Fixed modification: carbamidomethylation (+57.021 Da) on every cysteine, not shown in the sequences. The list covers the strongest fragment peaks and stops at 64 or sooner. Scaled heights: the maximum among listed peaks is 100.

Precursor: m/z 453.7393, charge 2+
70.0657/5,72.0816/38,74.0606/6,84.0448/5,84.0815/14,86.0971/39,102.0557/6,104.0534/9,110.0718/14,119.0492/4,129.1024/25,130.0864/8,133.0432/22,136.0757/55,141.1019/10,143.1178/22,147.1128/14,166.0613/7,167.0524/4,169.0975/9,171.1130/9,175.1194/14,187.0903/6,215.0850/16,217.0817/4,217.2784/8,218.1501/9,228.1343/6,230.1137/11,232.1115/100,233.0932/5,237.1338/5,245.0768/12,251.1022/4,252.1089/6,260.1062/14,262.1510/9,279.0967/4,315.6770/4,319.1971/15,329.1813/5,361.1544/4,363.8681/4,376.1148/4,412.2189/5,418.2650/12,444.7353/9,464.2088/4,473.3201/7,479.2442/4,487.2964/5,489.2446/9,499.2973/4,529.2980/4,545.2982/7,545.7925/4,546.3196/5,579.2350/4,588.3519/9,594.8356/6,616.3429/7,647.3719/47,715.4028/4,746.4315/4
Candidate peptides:
* CVTQVTAK: 99%
Modified residues: only the fixed ones
Formula: C37H67N11O13S
Calculated monoisotopic mass: 905.4641 Da
Intensity explained: 51%
Cleavages seen: 7 of 7
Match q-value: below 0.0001
Neutral mass: 905.464 Da
Peak identities: 232.1115 (a_2), 647.3719 (y_6), 72.0816 (imm(V)), 129.1024 (y_1-H2O), 133.0432 (a_1), 319.1971 (y_3), 260.1062 (b_2), 147.1128 (y_1), 84.0815 (imm(K-NH3)), 418.2650 (y_4), 230.1137 (int TQ), 218.1501 (y_2), 444.7353 (parent-H2O(2+)), 130.0864 (y_1-NH3), 228.1343 (int QV), 74.0606 (imm(T)), 546.3196 (y_5), 329.1813 (int VTQ), 84.0448 (imm(Q-NH3)), 315.6770 (y_6-NH3(2+)), 746.4315 (y_7), 361.1544 (b_3), 529.2980 (y_5-NH3)

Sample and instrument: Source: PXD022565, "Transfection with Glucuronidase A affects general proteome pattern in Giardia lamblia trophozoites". Derived from Giardia duodenalis assemblage B. Proteins were cut into peptides with trypsin. The peptide ions were fragmented by HCD; the mass spectrometer was Q Exactive HF.